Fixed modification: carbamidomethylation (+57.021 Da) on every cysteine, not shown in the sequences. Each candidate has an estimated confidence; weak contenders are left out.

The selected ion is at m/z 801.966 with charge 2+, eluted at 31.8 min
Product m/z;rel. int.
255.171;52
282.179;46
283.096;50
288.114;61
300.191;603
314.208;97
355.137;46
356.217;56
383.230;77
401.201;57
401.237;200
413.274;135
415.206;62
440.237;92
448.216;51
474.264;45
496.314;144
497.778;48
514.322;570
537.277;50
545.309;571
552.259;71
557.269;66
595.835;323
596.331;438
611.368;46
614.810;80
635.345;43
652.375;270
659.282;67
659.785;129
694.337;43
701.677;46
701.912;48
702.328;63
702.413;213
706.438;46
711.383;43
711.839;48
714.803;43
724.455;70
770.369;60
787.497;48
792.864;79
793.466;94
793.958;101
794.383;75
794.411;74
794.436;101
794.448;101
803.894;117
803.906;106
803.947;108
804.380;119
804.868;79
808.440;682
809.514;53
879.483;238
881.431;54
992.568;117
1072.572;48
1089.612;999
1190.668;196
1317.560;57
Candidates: {"SLVITPIAPHNLTAR": 0.99}
Modified residues: none | Intensity explained: 66% | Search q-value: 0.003 | Protein: NAD kinase (ppnK, A0A1G5KQ55)
Peak assignments: y6 = 711.383 | y7 = 808.440 | y8 = 879.483 | y8++ = 440.237 | y9 = 992.568 | y10 = 1089.612 | y10++ = 545.309 | y11 = 1190.668 | y11++ = 595.835 | y12++ = 652.375 | y13++ = 701.912 | b3 = 300.191 | b4 = 413.274 | b5 = 514.322 | b6 = 611.368 | b7 = 724.455 | y10-NH3 = 1072.572 | b3-H2O = 282.179 | b5-H2O = 496.314 | b7-H2O = 706.438 | p-NH3++ = 793.466 | VIT internal = 314.208 | TPIA internal = 383.230 | y11++ M+1 = 596.331

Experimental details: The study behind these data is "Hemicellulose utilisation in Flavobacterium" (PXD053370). The sample was taken from Flavobacterium sp. F52. Recorded for this sample: strain: DSM2064 (UW101); material: whole cells; medium: minimal A medium with glucose. The proteins had been digested by trypsin. Which instrument? Orbitrap Fusion.